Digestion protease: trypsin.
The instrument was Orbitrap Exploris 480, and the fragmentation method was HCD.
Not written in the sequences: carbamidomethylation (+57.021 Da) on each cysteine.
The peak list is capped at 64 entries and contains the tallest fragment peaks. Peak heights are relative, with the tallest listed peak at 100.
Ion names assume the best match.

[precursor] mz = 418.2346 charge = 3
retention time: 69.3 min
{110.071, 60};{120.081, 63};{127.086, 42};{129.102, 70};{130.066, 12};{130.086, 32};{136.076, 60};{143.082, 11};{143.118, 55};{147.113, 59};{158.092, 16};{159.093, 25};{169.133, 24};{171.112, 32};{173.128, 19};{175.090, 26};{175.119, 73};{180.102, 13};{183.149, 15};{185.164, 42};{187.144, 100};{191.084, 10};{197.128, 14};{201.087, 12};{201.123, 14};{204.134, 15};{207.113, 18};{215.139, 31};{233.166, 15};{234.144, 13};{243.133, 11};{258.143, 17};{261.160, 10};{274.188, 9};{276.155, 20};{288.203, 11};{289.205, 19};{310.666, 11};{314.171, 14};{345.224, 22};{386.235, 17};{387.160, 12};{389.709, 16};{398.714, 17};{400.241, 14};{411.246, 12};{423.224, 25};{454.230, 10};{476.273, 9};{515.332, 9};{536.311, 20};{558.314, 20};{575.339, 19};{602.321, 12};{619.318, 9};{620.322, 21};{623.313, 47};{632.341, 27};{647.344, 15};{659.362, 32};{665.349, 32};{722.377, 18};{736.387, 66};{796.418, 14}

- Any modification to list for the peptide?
  No, none.

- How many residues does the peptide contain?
  10 amino acid residues.

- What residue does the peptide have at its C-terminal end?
  Arginine [R].

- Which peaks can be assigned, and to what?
  175.12 is y1 | 274.19 is y2 | 411.25 is y3 | 558.31 is y4 | 659.36 is y5 | 796.42 is y6 | 398.71 is y6^2 | 215.14 is b2 | 158.09 is y1-NH3 | 389.71 is y6-H2O^2 | 454.23 is y7-H2O^2 | 197.13 is b2-H2O | 187.14 is a2 | 110.07 is imm. H | 120.08 is imm. F

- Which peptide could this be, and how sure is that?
  #1 TILEHTFHVR: 90%

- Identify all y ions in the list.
  y1, y2, y3, y4, y5 and y6.

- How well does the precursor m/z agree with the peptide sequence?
  From the calculated m/z, 418.2314, an error of +7.6 ppm follows.